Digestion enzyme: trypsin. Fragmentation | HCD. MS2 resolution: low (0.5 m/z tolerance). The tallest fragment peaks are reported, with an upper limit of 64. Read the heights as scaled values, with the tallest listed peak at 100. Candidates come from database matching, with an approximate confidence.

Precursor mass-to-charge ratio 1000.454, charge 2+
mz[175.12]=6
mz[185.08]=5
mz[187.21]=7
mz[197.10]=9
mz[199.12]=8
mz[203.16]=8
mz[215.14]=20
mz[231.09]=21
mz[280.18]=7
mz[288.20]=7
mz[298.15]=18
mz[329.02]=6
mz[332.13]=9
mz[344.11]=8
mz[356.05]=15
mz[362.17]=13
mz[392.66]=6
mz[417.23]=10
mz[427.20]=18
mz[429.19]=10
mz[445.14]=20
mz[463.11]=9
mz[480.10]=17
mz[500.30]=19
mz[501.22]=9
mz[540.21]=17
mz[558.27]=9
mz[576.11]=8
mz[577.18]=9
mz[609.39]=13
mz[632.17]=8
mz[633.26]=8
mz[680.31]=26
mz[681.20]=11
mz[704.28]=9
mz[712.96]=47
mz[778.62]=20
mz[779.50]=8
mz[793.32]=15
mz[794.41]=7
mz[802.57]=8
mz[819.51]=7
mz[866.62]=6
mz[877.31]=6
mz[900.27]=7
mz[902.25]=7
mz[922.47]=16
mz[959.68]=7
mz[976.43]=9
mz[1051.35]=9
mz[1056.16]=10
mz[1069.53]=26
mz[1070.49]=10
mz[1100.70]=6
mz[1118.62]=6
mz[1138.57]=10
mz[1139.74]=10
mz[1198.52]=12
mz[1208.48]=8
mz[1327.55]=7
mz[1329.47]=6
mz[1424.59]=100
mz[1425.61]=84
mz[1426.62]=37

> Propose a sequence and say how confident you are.
LTTEMPEEFEIAESMSR
Confidence: almost certain

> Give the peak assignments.
1424.59 (y12); 1425.61 (y12 M+1); 712.96 (y12^2+); 680.31 (y6); 1069.53 (y9); 778.62 (y13^2+); 215.14 (b2); 445.14 (b4); 427.20 (b4-H2O); 298.15 (b3-H2O); 480.10 (y4); 922.47 (y8); 793.32 (y7); 609.39 (y5); 1198.52 (y10); 681.20 (y6 M+1); 417.23 (a4); 1070.49 (y9 M+1); 197.10 (b2-H2O); 558.27 (b5-H2O); 463.11 (y4-NH3); 187.21 (a2); 794.41 (y7 M+1); 1327.55 (y11); 288.20 (a3); 175.12 (y1)

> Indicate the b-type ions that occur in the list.
b2 and b4.